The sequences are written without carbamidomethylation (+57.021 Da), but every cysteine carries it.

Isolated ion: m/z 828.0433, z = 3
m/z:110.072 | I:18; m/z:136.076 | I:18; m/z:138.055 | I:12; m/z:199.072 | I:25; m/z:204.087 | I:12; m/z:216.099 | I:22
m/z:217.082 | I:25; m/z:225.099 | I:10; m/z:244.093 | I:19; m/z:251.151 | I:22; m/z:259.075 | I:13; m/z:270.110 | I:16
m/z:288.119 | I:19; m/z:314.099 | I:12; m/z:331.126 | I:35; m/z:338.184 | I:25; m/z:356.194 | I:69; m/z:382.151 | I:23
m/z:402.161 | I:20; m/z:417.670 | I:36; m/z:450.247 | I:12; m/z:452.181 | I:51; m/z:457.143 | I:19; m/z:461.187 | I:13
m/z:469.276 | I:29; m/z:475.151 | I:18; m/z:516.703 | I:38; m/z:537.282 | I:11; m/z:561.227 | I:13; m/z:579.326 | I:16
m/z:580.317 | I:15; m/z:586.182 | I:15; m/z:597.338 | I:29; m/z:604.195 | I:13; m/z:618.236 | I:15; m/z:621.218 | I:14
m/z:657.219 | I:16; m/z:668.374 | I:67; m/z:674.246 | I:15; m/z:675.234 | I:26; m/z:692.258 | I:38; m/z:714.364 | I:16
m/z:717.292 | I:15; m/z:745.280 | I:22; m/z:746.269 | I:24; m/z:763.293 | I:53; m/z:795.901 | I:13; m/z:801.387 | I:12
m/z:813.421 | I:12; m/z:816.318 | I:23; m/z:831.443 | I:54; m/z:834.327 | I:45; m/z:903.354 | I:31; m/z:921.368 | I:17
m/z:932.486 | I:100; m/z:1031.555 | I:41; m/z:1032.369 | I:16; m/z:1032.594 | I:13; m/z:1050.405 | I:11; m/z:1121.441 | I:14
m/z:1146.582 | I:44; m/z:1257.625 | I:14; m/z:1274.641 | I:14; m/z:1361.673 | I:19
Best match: QM[+15.9949]DTEAAASEASQDVTYAQLHSL
Certainty: 99%
Also possible: none
Mods: oxidation on M2; Calculated monoisotopic mass: 2481.0966 Da; Error: +4.6 ppm; Protein match: Leukocyte immunoglobulin-like receptor subfamily B member 3 (LILRB3, O75022); Location: 579-601
Ion assignments: {"110.072": "H immonium", "136.076": "Y immonium", "199.072": "int DT-H2O", "216.099": "int SQ", "217.082": "int DT", "225.099": "int HS", "244.093": "int QD", "251.151": "int LH", "259.075": "b(2)-NH3", "270.110": "int ASE-H2O", "288.119": "int ASE", "331.126": "int SQD", "338.184": "y(3)-H2O", "356.194": "y(3)", "402.161": "int ASQD", "450.247": "int AQLH", "469.276": "y(4)", "475.151": "b(4)-NH3", "579.326": "y(5)-H2O", "597.338": "y(5)", "604.195": "b(5)-NH3", "621.218": "b(5)", "668.374": "y(6)", "674.246": "b(6)-H2O", "675.234": "b(6)-NH3", "692.258": "b(6)", "745.280": "b(7)-H2O", "746.269": "b(7)-NH3", "763.293": "b(7)", "813.421": "y(7)-H2O", "816.318": "b(8)-H2O", "831.443": "y(7)", "834.327": "b(8)", "903.354": "b(9)-H2O", "921.368": "b(9)", "932.486": "y(8)", "1031.555": "y(9)", "1050.405": "b(10)", "1121.441": "b(11)", "1146.582": "y(10)", "1257.625": "y(11)-NH3", "1274.641": "y(11)", "1361.673": "y(12)"}

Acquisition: Sample source (organism): Homo sapiens. Ion dissociation was performed by HCD.